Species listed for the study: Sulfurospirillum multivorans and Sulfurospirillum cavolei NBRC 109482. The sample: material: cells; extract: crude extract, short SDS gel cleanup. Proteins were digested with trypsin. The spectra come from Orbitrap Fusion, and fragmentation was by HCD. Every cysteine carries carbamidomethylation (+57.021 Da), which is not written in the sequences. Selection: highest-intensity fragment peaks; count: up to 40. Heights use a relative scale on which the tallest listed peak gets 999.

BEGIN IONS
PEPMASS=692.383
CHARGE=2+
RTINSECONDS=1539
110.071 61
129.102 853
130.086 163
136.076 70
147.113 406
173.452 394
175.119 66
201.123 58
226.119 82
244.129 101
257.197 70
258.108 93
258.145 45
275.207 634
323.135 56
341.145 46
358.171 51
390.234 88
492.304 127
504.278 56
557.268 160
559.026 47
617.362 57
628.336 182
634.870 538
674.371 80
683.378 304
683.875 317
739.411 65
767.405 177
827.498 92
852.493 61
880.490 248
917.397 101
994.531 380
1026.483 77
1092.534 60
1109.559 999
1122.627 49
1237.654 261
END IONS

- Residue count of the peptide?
  Length: 12 residues.

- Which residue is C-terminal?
  Lysine, i.e. K.

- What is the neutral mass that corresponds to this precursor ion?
  The calculation (m/z − 1.00728) × 2 returns 1382.751 Da.

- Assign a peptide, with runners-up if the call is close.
  DGLDRPILNDKK
Confidence: 99%
Alternative assignments: nothing close

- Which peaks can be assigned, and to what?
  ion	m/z
b10	1109.559
y1-H2O	129.102
y2	275.207
y11^2+	634.870
y1	147.113
b9	994.531
parent-NH3^2+	683.875
parent-H2O^2+	683.378
b11	1237.654
b8	880.490
b7	767.405
y1-NH3	130.086
b5	557.268
y8^2+	492.304
internal DK	244.129
y7	827.498
y3	390.234
y2-H2O	257.197
a7	739.411
a8	852.493
b10-NH3	1092.534
y5	617.362
y4	504.278
internal NDK	358.171
a3	258.145